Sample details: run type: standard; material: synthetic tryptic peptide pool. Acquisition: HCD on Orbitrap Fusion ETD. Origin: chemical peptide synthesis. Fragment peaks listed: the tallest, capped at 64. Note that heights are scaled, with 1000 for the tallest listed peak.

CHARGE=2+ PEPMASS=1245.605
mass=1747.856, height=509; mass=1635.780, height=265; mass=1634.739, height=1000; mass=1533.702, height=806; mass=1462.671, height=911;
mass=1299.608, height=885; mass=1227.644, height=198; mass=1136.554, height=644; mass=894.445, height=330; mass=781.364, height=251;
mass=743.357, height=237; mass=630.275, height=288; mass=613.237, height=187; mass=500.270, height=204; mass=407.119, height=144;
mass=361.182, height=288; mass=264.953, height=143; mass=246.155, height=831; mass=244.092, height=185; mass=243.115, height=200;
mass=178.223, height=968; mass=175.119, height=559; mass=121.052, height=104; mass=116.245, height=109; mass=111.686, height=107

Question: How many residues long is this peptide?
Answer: 21 residues in total.

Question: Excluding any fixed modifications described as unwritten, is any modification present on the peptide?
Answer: Yes. Present: carbamidomethylation on C16.

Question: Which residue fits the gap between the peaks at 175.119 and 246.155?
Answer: Observed 71.036, residue mass 71.037, matched to alanine (A).

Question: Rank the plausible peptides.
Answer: NESGLELLTAYYNQLC(+57.02)FLDAR (99%)

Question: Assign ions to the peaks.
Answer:
- 175.119: y1
- 244.092: b2
- 246.155: y2
- 361.182: y3
- 613.237: b6-NH3
- 630.275: b6
- 743.357: b7
- 781.364: y6
- 894.445: y7
- 1136.554: y9
- 1299.608: y10
- 1462.671: y11
- 1533.702: y12
- 1634.739: y13
- 1747.856: y14

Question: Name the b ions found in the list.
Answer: b2, b6 and b7.